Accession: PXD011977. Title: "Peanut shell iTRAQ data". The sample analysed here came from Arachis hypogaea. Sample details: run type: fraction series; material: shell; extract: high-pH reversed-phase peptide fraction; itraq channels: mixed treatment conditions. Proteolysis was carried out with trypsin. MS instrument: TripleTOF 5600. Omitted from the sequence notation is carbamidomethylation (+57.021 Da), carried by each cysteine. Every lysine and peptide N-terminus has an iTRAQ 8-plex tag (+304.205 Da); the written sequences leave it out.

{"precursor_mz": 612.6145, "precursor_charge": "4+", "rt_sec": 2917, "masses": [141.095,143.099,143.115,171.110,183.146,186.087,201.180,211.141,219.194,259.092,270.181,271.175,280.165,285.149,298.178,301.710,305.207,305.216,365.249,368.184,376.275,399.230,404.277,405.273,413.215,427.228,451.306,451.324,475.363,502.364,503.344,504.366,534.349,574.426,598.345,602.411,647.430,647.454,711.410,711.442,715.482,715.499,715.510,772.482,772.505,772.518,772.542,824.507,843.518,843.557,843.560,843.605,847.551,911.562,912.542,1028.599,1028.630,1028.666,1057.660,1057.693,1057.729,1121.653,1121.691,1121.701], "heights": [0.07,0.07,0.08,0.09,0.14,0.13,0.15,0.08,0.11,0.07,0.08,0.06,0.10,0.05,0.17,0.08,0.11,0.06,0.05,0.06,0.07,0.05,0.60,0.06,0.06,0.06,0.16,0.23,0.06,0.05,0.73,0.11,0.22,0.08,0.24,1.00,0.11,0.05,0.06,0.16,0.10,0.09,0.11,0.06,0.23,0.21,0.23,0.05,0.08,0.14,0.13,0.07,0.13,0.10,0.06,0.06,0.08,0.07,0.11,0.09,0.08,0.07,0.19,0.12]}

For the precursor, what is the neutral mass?
Evaluating 4 × (m/z − 1.00728) gives 2446.429 Da.

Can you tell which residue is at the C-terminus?
The residue is lysine (K).

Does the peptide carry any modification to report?
Yes, this peptide has oxidation on M18.

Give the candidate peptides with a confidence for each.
{"VVVLGAAGGIGQPLSLLM[Oxidation]K": 0.99}

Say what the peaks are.
602.41 (b3+); 503.34 (b2+); 404.28 (b1+); 598.35 (y2+); 451.32 (y1+); 534.35 (y2-CH4SO+); 772.52 (b5+); 1121.69 (y7+); 711.44 (y3+); 183.15 (int. PL-CO); 847.55 (y5-CH4SO+); 186.09 (int. GQ); 843.56 (b6+); 647.43 (y3-CH4SO+); 911.56 (y5+); 715.50 (b4+); 171.11 (int. LG); 143.12 (int. LG-CO); 574.43 (a3+); 211.14 (int. PL); 270.18 (int. VLG); 1028.63 (b9+); 475.36 (a2+); 824.51 (y4+)

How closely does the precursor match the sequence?
Since the calculated m/z is 612.6274, the error works out to -21.1 ppm.

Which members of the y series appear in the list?
y1, y2, y3, y4, y5 and y7.

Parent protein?
Malate dehydrogenase (Ahy_B03g066347, A0A445A3S6), residues 36 to 54 (shared; other genes: 1).

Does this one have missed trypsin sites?
None.